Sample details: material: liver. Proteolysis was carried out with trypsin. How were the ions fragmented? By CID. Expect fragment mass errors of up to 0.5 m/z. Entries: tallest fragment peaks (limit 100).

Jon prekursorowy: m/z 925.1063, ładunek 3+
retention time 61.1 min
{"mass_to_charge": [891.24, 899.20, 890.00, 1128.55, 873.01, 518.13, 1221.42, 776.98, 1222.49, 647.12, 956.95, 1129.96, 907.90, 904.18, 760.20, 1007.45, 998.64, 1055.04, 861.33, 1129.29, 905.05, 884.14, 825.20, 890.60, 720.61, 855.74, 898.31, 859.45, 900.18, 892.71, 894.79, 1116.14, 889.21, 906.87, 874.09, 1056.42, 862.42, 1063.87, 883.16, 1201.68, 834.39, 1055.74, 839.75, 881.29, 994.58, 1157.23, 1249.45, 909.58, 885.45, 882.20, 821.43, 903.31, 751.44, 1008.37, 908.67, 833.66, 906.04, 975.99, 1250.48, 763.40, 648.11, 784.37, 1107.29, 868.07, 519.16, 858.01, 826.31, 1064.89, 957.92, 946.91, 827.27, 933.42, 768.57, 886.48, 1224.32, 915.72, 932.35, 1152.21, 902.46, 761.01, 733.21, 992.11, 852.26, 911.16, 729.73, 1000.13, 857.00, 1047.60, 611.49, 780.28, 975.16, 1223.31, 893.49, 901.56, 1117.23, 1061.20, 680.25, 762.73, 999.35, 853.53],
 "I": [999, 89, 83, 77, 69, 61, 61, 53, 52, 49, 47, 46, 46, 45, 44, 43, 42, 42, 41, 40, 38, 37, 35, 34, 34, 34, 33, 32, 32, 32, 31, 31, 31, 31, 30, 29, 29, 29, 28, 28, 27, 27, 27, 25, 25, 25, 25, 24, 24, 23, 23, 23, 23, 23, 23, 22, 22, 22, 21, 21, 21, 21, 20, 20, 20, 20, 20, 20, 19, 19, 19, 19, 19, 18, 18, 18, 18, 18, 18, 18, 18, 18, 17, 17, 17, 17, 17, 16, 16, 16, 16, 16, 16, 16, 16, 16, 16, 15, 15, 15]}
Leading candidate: (cam)-LRGYDYGPQFQGIC(cam)EATLEGEQGK, long shot
Peak labels:
- 518.13: y(5)
- 519.16: y(5)+i
- 647.12: y(6)
- 648.11: y(6)+i
- 861.33: y(8)
- 862.42: y(8)+i
- 1063.87: b(18)^2
- 1107.29: b(9)